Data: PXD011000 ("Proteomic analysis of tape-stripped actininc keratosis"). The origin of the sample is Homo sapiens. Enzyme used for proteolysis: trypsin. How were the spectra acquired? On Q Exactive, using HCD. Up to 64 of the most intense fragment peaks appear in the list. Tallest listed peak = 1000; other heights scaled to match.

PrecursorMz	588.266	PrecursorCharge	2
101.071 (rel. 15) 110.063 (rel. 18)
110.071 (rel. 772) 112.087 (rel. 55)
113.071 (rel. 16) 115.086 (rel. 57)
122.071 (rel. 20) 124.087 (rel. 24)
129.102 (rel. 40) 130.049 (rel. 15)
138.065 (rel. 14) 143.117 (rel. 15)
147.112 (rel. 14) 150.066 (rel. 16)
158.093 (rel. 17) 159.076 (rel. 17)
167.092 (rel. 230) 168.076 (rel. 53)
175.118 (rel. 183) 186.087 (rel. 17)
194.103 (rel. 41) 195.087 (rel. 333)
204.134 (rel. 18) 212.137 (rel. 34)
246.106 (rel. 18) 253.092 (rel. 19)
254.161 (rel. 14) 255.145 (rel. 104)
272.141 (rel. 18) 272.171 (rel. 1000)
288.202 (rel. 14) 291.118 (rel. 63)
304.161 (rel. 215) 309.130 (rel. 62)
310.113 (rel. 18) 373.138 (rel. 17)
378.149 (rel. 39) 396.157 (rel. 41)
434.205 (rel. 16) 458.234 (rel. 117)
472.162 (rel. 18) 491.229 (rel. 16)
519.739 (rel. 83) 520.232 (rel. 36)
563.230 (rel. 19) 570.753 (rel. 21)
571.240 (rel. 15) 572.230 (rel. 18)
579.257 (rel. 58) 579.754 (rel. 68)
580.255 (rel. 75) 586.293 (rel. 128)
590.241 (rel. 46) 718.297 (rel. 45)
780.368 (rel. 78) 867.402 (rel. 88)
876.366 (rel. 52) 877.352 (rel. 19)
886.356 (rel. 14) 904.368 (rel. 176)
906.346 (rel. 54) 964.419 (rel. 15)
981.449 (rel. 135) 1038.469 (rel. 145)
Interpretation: HGNSH[+57.0215]QGEPR
Assignment confidence: 0.90
Modifications: carbamidomethylation on H5
Elemental formula: C46H70N20O17
Calculated monoisotopic mass: 1174.5228 Da
Matched intensity: 83%
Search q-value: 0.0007
Protein match: Keratin, type I cytoskeletal 10 (KRT10, P13645)
Location: 185-194
Neutral mass: 1174.517 Da
Labelled peaks:
101.071 (rel. 15) [imm Q] 110.063 (rel. 18) [?]
110.071 (rel. 772) [imm H] 112.087 (rel. 55) [imm R-NH3]
113.071 (rel. 16) [?] 115.086 (rel. 57) [?]
122.071 (rel. 20) [?] 124.087 (rel. 24) [?]
129.102 (rel. 40) [?] 130.049 (rel. 15) [?]
138.065 (rel. 14) [?] 143.117 (rel. 15) [?]
147.112 (rel. 14) [?] 150.066 (rel. 16) [?]
158.093 (rel. 17) [y1-NH3] 159.076 (rel. 17) [?]
167.092 (rel. 230) [a2] 168.076 (rel. 53) [?]
175.118 (rel. 183) [y1] 186.087 (rel. 17) [int QG]
194.103 (rel. 41) [?] 195.087 (rel. 333) [b2]
204.134 (rel. 18) [?] 212.137 (rel. 34) [?]
246.106 (rel. 18) [?] 253.092 (rel. 19) [?]
254.161 (rel. 14) [y2-H2O] 255.145 (rel. 104) [y2-NH3]
272.141 (rel. 18) [?] 272.171 (rel. 1000) [y2]
288.202 (rel. 14) [?] 291.118 (rel. 63) [b3-H2O]
304.161 (rel. 215) [?] 309.130 (rel. 62) [b3]
310.113 (rel. 18) [?] 373.138 (rel. 17) [?]
378.149 (rel. 39) [b4-H2O] 396.157 (rel. 41) [b4]
434.205 (rel. 16) [y7^2] 458.234 (rel. 117) [y4]
472.162 (rel. 18) [?] 491.229 (rel. 16) [y8^2]
519.739 (rel. 83) [y9^2] 520.232 (rel. 36) [?]
563.230 (rel. 19) [?] 570.753 (rel. 21) [?]
571.240 (rel. 15) [?] 572.230 (rel. 18) [b5-H2O]
579.257 (rel. 58) [precursor-H2O^2] 579.754 (rel. 68) [precursor-NH3^2]
580.255 (rel. 75) [precursor-NH3^2 iso1] 586.293 (rel. 128) [y5]
590.241 (rel. 46) [b5] 718.297 (rel. 45) [b6]
780.368 (rel. 78) [y6] 867.402 (rel. 88) [y7]
876.366 (rel. 52) [a8] 877.352 (rel. 19) [?]
886.356 (rel. 14) [b8-H2O] 904.368 (rel. 176) [b8]
906.346 (rel. 54) [?] 964.419 (rel. 15) [y8-NH3]
981.449 (rel. 135) [y8] 1038.469 (rel. 145) [y9]